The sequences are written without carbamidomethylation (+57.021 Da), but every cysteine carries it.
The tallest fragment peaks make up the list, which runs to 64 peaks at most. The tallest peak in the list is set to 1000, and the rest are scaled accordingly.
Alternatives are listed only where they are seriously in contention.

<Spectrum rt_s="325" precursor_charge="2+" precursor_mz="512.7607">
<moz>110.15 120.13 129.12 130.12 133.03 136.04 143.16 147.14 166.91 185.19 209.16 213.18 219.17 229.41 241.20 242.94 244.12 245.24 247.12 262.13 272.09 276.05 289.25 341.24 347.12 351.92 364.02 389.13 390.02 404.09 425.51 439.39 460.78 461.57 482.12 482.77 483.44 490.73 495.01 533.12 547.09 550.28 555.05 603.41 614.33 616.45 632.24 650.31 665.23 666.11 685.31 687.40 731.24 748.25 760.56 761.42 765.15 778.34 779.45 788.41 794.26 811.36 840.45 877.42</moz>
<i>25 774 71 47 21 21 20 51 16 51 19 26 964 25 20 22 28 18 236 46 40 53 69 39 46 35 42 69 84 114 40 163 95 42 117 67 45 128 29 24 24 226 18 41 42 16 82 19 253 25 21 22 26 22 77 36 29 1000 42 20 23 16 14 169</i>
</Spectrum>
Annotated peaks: y_1-H2O 129.12, y_1 147.14, a_2 219.17, y_2-H2O 244.12, b_2 247.12, y_2 262.13, y_6^2 or y_3 390.02, y_7^2 439.39, y_4-NH3 533.12, y_4 550.28, y_5 665.23, y_5 isotope 666.11, y_6 778.34, y_6 isotope 779.45, y_7 877.42
Possible sequences:
1. FVLDCKDK: 0.99
Mods: only the fixed ones
Molecular formula: C45H73N11O14S
Mass error: +0.9 ppm
Intensity explained: 55%
Backbone bonds with an ion: 6 of 7
Measured neutral mass: 1023.507 Da
Residues whose order the peaks leave open: C5-K6

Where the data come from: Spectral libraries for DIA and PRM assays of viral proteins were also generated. The proteins were cleaved with trypsin. Spectrometer: Orbitrap Fusion Lumos. MS2 resolution: low (0.5 m/z tolerance).